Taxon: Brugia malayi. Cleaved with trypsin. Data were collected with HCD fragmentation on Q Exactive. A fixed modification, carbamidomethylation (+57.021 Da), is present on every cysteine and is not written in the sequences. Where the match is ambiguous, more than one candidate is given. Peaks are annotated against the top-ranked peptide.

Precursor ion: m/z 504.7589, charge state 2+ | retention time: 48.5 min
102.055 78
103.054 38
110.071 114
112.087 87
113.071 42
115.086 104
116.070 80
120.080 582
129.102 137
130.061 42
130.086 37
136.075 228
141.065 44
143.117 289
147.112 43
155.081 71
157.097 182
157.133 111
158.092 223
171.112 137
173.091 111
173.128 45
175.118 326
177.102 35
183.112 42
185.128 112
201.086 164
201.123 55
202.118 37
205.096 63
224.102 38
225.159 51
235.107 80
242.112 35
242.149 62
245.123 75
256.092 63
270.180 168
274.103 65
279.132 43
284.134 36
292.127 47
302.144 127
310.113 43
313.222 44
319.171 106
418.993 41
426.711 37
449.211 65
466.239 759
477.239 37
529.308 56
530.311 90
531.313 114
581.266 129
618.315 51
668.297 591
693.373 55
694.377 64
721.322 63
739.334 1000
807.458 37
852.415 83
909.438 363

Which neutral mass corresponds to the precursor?
1007.503 Da, from (m/z − 1.00728) × 2.

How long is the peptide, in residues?
10 residues long.

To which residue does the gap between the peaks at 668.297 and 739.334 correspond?
Subtraction gives 71.037, which matches the residue mass of alanine (A) (71.037).

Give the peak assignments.
y1 175.118
y3 319.171
y4 466.239
y5 581.266
y6 668.297
y7 739.334
y8 852.415
y8++ 426.711
y9 909.438
b2 157.097
b3 270.180
y1-NH3 158.092
y2-NH3 245.123
y3-NH3 302.144
y4-NH3 449.211
y7-H2O 721.322
a2 129.102
internal GI-CO 143.117
internal IA-CO 157.133
internal GI 171.112
internal FG-CO 177.102
internal IA 185.128
internal FG 205.096
internal GIA 242.149
internal ASD-H2O 256.092
internal ASD 274.103
internal FGS 292.127
imm(R-NH3) 112.087
imm(F) 120.080

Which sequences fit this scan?
- VGIASDFGSR [0.99]

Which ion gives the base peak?
The peak at m/z 739.334 belongs to y7, i.e. the last 7 residues (ASDFGSR), charge 1+.

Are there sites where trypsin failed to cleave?
None.

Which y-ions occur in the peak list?
y1, y3, y4, y5, y6, y7, y8 and y9.

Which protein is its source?
Bm4089, isoform d (Bm4089, A0A4E9F495), residues 56 to 65.